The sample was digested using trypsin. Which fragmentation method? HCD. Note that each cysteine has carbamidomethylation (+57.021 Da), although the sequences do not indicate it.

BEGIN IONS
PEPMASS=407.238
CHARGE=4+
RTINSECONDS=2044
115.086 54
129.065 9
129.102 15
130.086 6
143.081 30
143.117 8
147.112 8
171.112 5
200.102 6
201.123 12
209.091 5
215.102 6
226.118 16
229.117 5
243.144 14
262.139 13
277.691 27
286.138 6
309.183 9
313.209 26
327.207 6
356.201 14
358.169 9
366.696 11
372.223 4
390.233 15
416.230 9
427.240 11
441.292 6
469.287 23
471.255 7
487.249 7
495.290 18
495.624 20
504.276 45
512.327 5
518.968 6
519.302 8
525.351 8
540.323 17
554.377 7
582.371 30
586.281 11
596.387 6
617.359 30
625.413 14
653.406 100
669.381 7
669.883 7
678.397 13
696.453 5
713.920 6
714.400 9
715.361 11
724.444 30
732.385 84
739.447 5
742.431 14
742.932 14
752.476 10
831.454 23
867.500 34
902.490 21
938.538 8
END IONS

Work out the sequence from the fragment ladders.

Precursor: m/z 407.238; charge: 4+; neutral mass: 1624.923 Da.

From the C-terminus, the y series, with water plus one proton (19.018) as its origin:
y1 147.112: +128.094 = K
y2 262.139: +115.027 = D
y3 390.233: +128.094 = K
y4 504.276: +114.043 = N
y5 617.359: +113.083 = L/I
y6 732.385: +115.026 = D
y7 831.454: +99.069 = V
y8 902.490: +71.036 = A
From the last y ion to the intact peptide (MH+): 723.44 = an unread stretch

From a start of one proton (1.007), the b ions read from the N-terminal end:
b2 143.081: +142.074 = perhaps A + A
b3 200.102: +57.021 = G
b? 724.444: +524.342 = an unread stretch

That gives [142.074 Da]G[524.342 Da]AVDLNKDK; these steps do not settle the rest. Each L may be isoleucine.

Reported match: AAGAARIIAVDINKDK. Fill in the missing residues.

142.074: AA, 142.074 by calculation
524.342: AARII, 524.343 by calculation
The peptide's calculated mass is 1624.926 Da.

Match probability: 99%
Identified fragments:
- 115.086: a(2)
- 129.065: internal AG
- 129.102: y(1)-H2O
- 130.086: y(1)-NH3
- 143.081: b(2)
- 143.117: internal AV-CO
- 147.112: y(1)
- 171.112: internal AV
- 200.102: b(3)
- 201.123: internal DI-CO
- 215.102: internal VD
- 229.117: internal DI
- 243.144: internal NK
- 262.139: y(2)
- 286.138: internal AVD
- 309.183: y(5)(2+)
- 356.201: internal GAAR
- 358.169: internal NKD
- 366.696: y(6)(2+)
- 372.223: y(3)-H2O
- 390.233: y(3)
- 416.230: y(7)(2+)
- 471.255: internal DINK
- 487.249: y(4)-NH3
- 495.290: y(14)(3+)
- 495.624: y(14)(3+) isotope
- 504.276: y(4)
- 518.968: y(15)(3+)
- 519.302: y(15)(3+) isotope
- 617.359: y(5)
- 669.883: y(12)-NH3(2+)
- 678.397: y(12)(2+)
- 696.453: a(8)
- 713.920: y(13)(2+)
- 715.361: y(6)-NH3
- 724.444: b(8)
- 732.385: y(6)
- 742.431: y(14)(2+)
- 742.932: y(14)(2+) isotope
- 831.454: y(7)
- 902.490: y(8)